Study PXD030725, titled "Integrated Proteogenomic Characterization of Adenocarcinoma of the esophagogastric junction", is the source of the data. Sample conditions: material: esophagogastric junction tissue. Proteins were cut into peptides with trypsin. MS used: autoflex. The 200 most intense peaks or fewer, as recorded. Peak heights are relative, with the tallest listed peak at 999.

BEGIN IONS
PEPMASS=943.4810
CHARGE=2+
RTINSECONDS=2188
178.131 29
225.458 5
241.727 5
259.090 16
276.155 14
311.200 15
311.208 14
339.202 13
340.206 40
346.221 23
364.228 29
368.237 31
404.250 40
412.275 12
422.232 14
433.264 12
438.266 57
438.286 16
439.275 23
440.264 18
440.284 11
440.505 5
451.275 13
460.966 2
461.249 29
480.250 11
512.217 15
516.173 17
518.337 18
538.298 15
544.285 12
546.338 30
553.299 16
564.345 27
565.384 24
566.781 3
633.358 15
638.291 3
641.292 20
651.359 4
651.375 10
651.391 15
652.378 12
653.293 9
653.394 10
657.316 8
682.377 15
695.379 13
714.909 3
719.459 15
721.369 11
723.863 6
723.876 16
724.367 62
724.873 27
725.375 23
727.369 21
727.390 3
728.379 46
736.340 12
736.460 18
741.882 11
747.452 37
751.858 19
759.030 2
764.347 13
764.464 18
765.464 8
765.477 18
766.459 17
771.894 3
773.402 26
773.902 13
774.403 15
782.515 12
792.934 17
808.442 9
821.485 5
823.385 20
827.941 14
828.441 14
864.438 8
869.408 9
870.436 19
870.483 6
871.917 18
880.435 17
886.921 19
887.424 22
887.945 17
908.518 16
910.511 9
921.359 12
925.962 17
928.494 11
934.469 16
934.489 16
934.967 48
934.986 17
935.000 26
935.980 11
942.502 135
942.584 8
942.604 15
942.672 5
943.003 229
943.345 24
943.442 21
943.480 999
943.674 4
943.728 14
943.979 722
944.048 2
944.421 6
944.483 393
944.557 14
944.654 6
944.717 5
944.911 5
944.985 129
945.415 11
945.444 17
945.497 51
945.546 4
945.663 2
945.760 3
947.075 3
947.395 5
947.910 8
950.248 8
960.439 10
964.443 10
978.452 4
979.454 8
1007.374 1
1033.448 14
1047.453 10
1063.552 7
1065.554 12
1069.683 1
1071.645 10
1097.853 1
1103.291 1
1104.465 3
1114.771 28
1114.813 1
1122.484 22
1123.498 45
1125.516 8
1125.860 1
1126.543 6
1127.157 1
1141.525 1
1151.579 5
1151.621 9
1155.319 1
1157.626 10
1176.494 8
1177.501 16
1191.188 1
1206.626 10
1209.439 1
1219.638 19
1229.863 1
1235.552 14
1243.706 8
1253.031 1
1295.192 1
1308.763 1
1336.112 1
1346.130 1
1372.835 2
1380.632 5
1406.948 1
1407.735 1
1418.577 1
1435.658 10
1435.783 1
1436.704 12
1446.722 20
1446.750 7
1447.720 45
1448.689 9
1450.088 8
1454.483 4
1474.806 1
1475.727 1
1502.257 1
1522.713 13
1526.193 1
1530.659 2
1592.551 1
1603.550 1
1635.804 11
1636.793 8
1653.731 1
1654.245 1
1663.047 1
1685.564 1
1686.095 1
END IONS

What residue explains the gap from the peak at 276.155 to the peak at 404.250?
The residue mass of lysine (K) is 128.095, which matches the gap of 128.095.

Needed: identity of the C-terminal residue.
Lysine (K)

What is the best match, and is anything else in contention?
LHLSLSLGSGGEESDKEK
Assignment confidence: near certain

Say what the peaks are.
276.16: y2, 346.22: b3-H2O, 364.23: b3, 404.25: y3, 433.26: b4-H2O, 546.34: b5-H2O, 564.35: b5, 633.36: b6-H2O, 651.38: b6, 653.29: y13-NH3 2+, 764.46: b7, 765.46: b7 13C, 821.49: b8, 870.44: b17 2+, 886.92: y17 2+, 887.42: y17 2+ 13C, 908.52: b9, 934.47: precursor-H2O 2+, 934.97: precursor-NH3 2+, 943.48: precursor 2+, 943.98: precursor 2+ 13C, 944.48: precursor 2+ 13C2, 960.44: y9-H2O, 978.45: y9, 1047.45: y10-H2O, 1104.47: y11-H2O, 1122.48: y11, 1151.62: b12, 1235.55: y12, 1435.66: y14, 1522.71: y15, 1635.80: y16

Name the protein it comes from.
Intermembrane lipid transfer protein VPS13C (VPS13C, Q709C8), residues 3335 to 3352.

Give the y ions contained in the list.
y2, y3, y9, y11, y12, y14, y15, y16 and y17.

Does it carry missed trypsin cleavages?
Cleavage did not occur after K16; the total is 1.